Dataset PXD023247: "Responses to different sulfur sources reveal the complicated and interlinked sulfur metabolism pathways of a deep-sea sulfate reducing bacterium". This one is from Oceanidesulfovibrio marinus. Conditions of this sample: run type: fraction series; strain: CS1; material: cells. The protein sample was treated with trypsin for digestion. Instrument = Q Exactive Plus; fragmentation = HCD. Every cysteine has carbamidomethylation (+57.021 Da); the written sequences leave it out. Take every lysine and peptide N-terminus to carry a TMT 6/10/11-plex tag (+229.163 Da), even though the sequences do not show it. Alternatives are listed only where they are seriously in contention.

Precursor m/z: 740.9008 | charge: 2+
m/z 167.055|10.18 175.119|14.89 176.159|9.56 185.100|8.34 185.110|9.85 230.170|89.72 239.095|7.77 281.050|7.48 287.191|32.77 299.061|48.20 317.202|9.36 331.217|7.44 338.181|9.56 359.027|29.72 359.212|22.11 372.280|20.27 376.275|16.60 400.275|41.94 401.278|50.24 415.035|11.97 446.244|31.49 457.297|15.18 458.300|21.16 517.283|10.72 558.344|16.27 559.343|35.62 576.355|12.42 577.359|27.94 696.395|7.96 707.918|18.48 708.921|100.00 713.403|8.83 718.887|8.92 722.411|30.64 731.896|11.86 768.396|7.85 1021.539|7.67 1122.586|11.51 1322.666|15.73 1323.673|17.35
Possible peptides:
1. ETGPVTCMK (prob. 90%)
Modifications: only the fixed ones
Calculated mass: 1479.7831 Da
Precursor mass error: +2.7 ppm
Bonds covered: 5 of 8
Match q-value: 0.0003
From protein: Cytochrome C (DQK91_11625, A0A6P1ZF51)
Organism: Oceanidesulfovibrio marinus
Stretches of unproven order: P4-V5, T6-M8
Peak labels:
m/z 230.170: cleaved tag
m/z 331.217: a(1)+
m/z 359.212: b(1)+
m/z 376.275: y(1)+
m/z 517.283: b(3)+
m/z 713.403: b(5)+
m/z 731.896: p-H2O++
m/z 768.396: y(4)+
m/z 1021.539: y(7)+
m/z 1122.586: y(8)+